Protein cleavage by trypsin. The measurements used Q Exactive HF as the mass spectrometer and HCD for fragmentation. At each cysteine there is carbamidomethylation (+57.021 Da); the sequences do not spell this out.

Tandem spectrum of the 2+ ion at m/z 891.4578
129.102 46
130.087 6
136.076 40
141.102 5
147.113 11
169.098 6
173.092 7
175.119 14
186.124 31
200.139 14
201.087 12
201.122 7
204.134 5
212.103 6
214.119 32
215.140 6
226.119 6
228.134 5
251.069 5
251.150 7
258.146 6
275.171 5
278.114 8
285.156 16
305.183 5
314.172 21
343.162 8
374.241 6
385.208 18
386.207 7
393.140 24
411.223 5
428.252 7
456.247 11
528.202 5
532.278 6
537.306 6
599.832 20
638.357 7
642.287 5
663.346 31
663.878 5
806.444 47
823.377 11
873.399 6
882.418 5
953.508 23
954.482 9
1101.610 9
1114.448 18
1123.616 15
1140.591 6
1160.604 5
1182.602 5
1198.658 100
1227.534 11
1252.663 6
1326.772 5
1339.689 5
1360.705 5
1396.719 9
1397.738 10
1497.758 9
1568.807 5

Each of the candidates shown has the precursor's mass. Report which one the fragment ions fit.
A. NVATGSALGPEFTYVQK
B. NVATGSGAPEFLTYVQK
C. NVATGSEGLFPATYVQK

Answer: C
Totals of matched b and y ions: 13 for A, 13 for B and 16 for C.

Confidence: confident
Ions assigned:
* 806.444 = y7
* 129.102 = y1-H2O
* 136.076 = Imm-Y
* 214.119 = b2
* 186.124 = a2
* 953.508 = y8
* 285.156 = b3
* 1123.616 = y10
* 147.113 = y1
* 1396.719 = y13
* 1497.758 = y14
* 638.357 = y5
* 386.207 = b4
* 537.306 = y4
* 130.087 = y1-NH3
* 374.241 = y3
* 1252.663 = y11
* 258.146 = y2-NH3
* 532.278 = int. PATYV
* 275.171 = y2
* 1568.807 = y15
* 1339.689 = y12